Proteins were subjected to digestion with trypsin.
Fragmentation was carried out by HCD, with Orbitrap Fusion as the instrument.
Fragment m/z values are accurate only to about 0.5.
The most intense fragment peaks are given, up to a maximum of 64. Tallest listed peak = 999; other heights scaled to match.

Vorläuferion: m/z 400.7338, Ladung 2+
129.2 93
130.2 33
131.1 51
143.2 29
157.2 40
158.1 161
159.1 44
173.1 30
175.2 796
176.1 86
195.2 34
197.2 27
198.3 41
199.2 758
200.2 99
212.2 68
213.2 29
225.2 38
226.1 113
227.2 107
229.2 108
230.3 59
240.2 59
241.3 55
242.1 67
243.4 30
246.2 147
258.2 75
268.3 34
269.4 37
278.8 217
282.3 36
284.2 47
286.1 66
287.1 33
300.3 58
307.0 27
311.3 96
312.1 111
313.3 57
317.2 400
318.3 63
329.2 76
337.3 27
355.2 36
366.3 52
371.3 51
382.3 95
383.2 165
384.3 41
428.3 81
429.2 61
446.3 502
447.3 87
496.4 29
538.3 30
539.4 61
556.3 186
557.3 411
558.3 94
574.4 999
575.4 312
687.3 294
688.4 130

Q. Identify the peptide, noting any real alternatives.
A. {"LLQEAAR": "99%"}

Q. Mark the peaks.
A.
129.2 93 ?
130.2 33 ?
131.1 51 ?
143.2 29 ?
157.2 40 y1-18
158.1 161 y1-17
159.1 44 ?
173.1 30 ?
175.2 796 y1
176.1 86 ?
195.2 34 ?
197.2 27 ?
198.3 41 ?
199.2 758 a2
200.2 99 ?
212.2 68 ?
213.2 29 ?
225.2 38 ?
226.1 113 ?
227.2 107 b2
229.2 108 y2-17
230.3 59 ?
240.2 59 ?
241.3 55 ?
242.1 67 ?
243.4 30 ?
246.2 147 y2
258.2 75 ?
268.3 34 ?
269.4 37 ?
278.8 217 y5-18(2+)
282.3 36 ?
284.2 47 ?
286.1 66 ?
287.1 33 ?
300.3 58 y3-17
307.0 27 ?
311.3 96 ?
312.1 111 ?
313.3 57 ?
317.2 400 y3
318.3 63 ?
329.2 76 ?
337.3 27 b3-18
355.2 36 b3
366.3 52 ?
371.3 51 ?
382.3 95 ?
383.2 165 ?
384.3 41 ?
428.3 81 y4-18
429.2 61 ?
446.3 502 y4
447.3 87 y4+i
496.4 29 ?
538.3 30 b5-17
539.4 61 ?
556.3 186 y5-18
557.3 411 y5-17
558.3 94 y5-17+i
574.4 999 y5
575.4 312 y5+i
687.3 294 y6
688.4 130 y6+i

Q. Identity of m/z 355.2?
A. mz=355.2; ion=b3; description=the first 3 residues (LLQ), charge 1+

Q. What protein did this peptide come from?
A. ABC transporter substrate-binding protein (C7K08_05750, A0A2P7EF75, Synechococcus lacustris), residues 193 to 199.

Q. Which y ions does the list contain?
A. y1, y2, y3, y4, y5 and y6.